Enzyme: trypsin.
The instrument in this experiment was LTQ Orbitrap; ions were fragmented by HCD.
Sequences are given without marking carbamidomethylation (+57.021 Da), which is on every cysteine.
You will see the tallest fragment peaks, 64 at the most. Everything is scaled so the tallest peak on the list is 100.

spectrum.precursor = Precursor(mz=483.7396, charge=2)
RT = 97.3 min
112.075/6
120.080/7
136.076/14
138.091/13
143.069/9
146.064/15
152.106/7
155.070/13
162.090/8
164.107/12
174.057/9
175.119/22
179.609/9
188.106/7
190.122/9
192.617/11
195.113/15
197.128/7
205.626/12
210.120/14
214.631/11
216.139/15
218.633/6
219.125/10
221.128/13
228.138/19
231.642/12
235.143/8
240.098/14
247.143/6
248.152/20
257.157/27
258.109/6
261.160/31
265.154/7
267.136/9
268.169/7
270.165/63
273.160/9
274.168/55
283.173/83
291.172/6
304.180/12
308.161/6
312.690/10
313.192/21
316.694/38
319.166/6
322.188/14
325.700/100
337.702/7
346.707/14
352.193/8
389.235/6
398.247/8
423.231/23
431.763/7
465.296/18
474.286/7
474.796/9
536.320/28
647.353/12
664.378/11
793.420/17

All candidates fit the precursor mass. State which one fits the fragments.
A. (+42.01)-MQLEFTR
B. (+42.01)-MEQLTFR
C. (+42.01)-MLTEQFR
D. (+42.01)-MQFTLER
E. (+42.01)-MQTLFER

Pick B, (+42.01)-MEQLTFR. Per candidate, the matched b and y ions number 4 for A, 7 for B, 4 for C, 3 for D and 3 for E.

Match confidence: 0.99
Identified fragments: y1 = 175.119, y2 = 322.188, y3 = 423.231, y4 = 536.320, y5 = 664.378, y6 = 793.420, b1 = 174.057, y5-NH3 = 647.353, a1 = 146.064, imm. F = 120.080